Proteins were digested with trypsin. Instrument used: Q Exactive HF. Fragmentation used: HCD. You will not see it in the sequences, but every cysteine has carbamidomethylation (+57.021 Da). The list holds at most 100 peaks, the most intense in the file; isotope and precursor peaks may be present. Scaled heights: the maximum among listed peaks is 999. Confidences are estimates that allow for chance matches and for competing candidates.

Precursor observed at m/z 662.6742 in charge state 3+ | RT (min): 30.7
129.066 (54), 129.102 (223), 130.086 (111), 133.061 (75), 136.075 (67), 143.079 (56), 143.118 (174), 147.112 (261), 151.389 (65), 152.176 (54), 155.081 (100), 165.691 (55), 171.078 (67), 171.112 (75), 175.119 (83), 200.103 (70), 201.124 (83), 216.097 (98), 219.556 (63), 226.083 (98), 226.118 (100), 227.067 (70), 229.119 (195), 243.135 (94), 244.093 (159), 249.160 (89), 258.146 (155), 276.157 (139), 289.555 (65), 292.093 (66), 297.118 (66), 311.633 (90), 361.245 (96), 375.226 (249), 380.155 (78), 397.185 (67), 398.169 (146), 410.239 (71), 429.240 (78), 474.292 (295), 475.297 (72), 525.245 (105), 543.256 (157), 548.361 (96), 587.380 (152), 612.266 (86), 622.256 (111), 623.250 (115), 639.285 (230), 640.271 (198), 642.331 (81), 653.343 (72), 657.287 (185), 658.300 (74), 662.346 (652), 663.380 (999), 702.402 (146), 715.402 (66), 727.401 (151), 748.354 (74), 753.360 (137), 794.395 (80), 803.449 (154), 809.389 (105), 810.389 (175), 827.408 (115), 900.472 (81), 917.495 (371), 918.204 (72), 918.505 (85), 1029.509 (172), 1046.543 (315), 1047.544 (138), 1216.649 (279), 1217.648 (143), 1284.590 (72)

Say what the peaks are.
y1 +K 147.112
y2 +E 276.157
y3 +V 375.226
y4 +V 474.292
y5 +I 587.380
y6 +D 702.402
y7 +T 803.449
y8 +N 917.495
y9 +E 1046.543
y11 +GL 1216.649
b2 +QA 200.103
b5 +NTQ 543.256
b6 +N 657.287
b8 +IG 827.408
y1-18 129.102
y1-17 130.086
y2-18 258.146
y8-17 900.472
y9-17 1029.509
b3-17 297.118
b4-18 397.185
b4-17 398.169
b5-18 525.245
b6-18 639.285
b6-17 640.271
b7-17 753.360
b8-18 809.389
b8-17 810.389
internal IG-28 143.118
internal IG 171.112
internal DI-28 201.124
internal NT 216.097
internal EN-18 226.083
internal DI 229.119
internal LE 243.135
internal EN 244.093
y4 13C 475.297
y8 13C 918.505
y9 13C 1047.544
y11 13C 1217.648

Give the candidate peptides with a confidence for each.
QANTQNIGLENTDIVVEK (0.99)